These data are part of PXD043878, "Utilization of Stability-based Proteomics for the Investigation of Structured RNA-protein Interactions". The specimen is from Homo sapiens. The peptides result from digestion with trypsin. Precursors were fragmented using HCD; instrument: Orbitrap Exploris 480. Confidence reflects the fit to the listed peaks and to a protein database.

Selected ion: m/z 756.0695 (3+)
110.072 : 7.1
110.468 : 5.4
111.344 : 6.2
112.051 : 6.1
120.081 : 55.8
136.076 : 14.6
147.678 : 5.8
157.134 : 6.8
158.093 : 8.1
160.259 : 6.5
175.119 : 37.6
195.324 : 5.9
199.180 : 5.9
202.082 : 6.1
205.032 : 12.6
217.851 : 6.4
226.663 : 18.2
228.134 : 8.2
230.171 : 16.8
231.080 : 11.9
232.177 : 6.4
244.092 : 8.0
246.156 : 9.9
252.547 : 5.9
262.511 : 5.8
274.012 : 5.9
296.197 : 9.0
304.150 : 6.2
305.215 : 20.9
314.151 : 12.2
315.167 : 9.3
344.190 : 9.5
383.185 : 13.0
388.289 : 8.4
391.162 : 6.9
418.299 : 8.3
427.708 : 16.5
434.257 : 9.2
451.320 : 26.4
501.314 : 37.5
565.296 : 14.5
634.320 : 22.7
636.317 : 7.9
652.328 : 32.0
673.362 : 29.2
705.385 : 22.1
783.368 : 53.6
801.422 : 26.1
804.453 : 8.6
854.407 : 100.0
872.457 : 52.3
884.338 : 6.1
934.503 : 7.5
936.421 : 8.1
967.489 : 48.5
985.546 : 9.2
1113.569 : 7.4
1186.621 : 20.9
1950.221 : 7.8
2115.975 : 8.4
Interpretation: (+304.21)-EMSMALLSNLAQGDALAAR
Match confidence: 99%
Calculated mass: 2265.1782 Da
Mass error: +3.7 ppm
Share of listed intensity explained: 58%
Bonds covered: 14 of 18
Protein: AT-rich interactive domain-containing protein 1B (ARID1B, Q8NFD5)
Protein positions: 2199-2217
Organism: Homo sapiens
Annotation: 158.093 is y1-NH3; 175.119 is y1; 202.082 is internal SN; 228.134 is internal NL; 244.092 is internal GDA; 246.156 is y2; 305.215 is whole tag; 315.167 is internal LSN; 434.257 is b1; 501.314 is y5; 565.296 is b2; 634.320 is b3-H2O; 652.328 is b3; 673.362 is y7; 783.368 is b4; 801.422 is y8; 854.407 is b5; 872.457 is y9; 967.489 is b6; 985.546 is y10; 1186.621 is y12